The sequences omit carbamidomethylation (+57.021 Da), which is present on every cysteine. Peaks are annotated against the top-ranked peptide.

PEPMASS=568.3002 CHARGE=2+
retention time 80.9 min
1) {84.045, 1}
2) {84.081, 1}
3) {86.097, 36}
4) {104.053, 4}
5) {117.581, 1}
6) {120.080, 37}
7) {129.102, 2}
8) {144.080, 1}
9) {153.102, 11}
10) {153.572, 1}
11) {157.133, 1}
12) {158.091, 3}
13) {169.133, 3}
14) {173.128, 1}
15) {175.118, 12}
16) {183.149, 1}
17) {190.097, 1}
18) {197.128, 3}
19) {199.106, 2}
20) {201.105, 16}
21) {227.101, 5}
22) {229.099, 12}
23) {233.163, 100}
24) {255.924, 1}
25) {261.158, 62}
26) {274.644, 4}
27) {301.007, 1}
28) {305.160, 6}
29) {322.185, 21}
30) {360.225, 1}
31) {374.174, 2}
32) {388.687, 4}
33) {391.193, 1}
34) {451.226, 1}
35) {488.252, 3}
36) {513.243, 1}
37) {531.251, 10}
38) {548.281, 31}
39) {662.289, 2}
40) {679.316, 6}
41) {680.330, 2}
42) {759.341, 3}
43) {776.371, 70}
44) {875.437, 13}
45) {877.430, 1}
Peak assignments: 84.045 is Imm-E-H2O, 86.097 is Imm-L/I, 104.053 is Imm-M, 120.080 is Imm-F, 158.091 is y1-NH3, 169.133 is VP-CO internal, 175.118 is y1, 197.128 is VP internal, 199.106 is PE-CO internal, 201.105 is PM-CO internal, 227.101 is PE internal, 229.099 is PM internal, 233.163 is a2, 261.158 is b2, 274.644 is y4++, 305.160 is y2-NH3, 322.185 is y2, 360.225 is b3, 388.687 is y6++, 451.226 is y3, 531.251 is y4-NH3, 548.281 is y4, 662.289 is y5-NH3, 679.316 is y5, 759.341 is y6-NH3, 776.371 is y6, 875.437 is y7
Proposed sequence: FIVPMPEFR - very high
Mods: none; Bond coverage: 7 of 8; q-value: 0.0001; Protein match: C-methyltransferase (NITMOv2_3502, A0A0K2GGB2); Residues: 413-421

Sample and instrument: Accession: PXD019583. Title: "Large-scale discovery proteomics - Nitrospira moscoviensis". Sample from Nitrospira moscoviensis. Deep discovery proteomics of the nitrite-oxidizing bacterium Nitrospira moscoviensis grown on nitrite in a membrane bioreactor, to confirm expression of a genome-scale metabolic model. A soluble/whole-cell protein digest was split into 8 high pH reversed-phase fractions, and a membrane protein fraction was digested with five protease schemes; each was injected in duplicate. Sample conditions: run type: fraction series; strain: M-1; genome: NZ_CP011801.1; material: cells; medium: NOB mineral salts medium with nitrite; setting: membrane bioreactor, steady state; extract: soluble protein fraction, high pH reversed-phase fractionated; fraction: high pH fraction 7. Peptides were generated by digestion with trypsin. Spectra were acquired on Q Exactive.